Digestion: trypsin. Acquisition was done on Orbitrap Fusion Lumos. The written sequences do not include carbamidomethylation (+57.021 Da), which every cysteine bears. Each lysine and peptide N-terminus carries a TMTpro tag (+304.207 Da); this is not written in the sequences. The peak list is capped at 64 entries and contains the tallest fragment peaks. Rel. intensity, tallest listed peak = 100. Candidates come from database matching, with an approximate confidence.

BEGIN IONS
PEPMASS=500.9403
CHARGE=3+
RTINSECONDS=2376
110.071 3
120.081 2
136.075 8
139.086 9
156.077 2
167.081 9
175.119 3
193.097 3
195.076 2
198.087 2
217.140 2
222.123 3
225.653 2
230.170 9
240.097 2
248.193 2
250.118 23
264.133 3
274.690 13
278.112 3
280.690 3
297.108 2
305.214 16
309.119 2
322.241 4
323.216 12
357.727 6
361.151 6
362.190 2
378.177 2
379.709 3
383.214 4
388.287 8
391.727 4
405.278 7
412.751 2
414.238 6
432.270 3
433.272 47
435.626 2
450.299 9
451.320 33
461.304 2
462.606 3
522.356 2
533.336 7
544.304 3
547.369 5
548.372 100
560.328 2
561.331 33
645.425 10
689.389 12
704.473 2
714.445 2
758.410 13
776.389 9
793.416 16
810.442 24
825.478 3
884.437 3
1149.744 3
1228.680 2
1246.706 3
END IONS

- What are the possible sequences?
  QQQS[Phospho]PPK
Conf.: confident, 99%

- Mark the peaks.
  * 274.690 = y2(2+)
* 305.214 = intact tag
* 323.216 = y3(2+)
* 357.727 = y4-H3PO4(2+)
* 405.278 = a1
* 433.272 = b1
* 451.320 = y1
* 533.336 = a2
* 544.304 = b2-NH3
* 548.372 = y2
* 561.331 = b2
* 645.425 = y3
* 689.389 = b3
* 714.445 = y4-H3PO4
* 758.410 = b4-H3PO4